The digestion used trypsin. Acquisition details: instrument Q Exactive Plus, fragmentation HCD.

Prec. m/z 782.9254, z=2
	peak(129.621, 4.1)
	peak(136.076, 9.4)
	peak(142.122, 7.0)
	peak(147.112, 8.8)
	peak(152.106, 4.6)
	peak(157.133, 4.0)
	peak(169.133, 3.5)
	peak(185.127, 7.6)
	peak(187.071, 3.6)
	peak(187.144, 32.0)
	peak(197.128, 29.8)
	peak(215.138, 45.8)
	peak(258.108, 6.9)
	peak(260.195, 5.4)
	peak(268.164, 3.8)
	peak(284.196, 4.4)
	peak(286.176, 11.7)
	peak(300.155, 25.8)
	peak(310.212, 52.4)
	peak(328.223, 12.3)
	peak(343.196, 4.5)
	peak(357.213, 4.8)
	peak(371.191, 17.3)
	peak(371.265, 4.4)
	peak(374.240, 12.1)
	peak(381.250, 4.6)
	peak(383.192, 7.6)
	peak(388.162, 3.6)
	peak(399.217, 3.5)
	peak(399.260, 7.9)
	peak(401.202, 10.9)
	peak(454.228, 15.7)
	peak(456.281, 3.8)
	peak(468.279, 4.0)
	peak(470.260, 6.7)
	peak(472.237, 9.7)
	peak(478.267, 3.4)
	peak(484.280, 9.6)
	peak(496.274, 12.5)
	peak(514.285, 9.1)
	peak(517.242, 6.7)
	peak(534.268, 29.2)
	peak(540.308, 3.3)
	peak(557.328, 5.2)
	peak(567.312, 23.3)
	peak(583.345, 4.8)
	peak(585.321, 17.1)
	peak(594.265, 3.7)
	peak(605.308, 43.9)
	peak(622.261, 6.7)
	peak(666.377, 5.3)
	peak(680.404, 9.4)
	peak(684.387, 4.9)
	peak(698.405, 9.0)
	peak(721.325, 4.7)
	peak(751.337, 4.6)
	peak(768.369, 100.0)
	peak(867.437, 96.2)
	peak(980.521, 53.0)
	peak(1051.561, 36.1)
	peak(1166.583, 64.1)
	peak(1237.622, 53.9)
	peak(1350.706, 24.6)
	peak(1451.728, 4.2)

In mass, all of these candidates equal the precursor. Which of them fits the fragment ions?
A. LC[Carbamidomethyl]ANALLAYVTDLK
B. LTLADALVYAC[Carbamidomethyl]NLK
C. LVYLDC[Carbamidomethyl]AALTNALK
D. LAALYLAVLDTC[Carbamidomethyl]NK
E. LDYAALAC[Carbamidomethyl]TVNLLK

Select B (LTLADALVYAC[Carbamidomethyl]NLK).

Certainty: 0.99
What each peak is:
147.112  y1
260.195  y2
374.240  y3
534.268  y4
605.308  y5
768.369  y6
867.437  y7
980.521  y8
1051.561  y9
1166.583  y10
1237.622  y11
1350.706  y12
215.138  b2
328.223  b3
399.260  b4
514.285  b5
585.321  b6
698.405  b7
357.213  y3-NH3
517.242  y4-NH3
751.337  y6-NH3
197.128  b2-H2O
310.212  b3-H2O
381.250  b4-H2O
496.274  b5-H2O
567.312  b6-H2O
680.404  b7-H2O
187.144  a2
371.265  a4
557.328  a6
157.133  int(LA-CO)
185.127  int(LA)
187.071  int(AD)
258.108  int(ADA)
268.164  int(TLA-H2O)
284.196  int(ALV)
286.176  int(TLA)
300.155  int(LAD)
371.191  int(LADA)
388.162  int(C[Carbamidomethyl]NL)
401.202  int(TLAD)
136.076  imm. Y